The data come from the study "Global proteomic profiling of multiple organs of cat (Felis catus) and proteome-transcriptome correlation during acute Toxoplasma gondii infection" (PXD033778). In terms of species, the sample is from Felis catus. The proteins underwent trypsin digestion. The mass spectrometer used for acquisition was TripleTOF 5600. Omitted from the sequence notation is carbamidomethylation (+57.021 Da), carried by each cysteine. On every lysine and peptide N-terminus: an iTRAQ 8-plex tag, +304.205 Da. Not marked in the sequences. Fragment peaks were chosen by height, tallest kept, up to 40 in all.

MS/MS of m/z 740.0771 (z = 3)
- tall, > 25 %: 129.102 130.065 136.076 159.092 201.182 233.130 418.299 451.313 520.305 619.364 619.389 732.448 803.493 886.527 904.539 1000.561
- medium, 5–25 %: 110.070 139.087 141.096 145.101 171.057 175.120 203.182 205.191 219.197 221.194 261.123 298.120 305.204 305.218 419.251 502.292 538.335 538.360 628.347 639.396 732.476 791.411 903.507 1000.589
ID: NTVLATWQPYTTSK (confidence 99%)
Calculated monoisotopic mass: 2217.2255 Da
Precursor error: -7.2 ppm
Share of listed intensity explained: 55%
Backbone bonds with an ion: 11 of 13
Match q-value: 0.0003
From protein: Eukaryotic translation initiation factor 2A (EIF2A, A0ABI7WQC4)
Protein positions: 95-108
Taxon: Felis catus
Observed mass: 2217.209 Da
Order taken from the database: W7-Q8, Y10-T11
Labelled peaks: imm(Y) (136.076), imm(W) (159.092), PY-CO internal (233.130), PY internal (261.123), b1 (419.251), y1 (451.313), b2-H2O (502.292), b2 (520.305), y2 (538.360), b3 (619.364), y3 (639.396), b4 (732.448), b5 (803.493), b6-H2O (886.527), y5 (903.507), b6 (904.539), y6 (1000.561)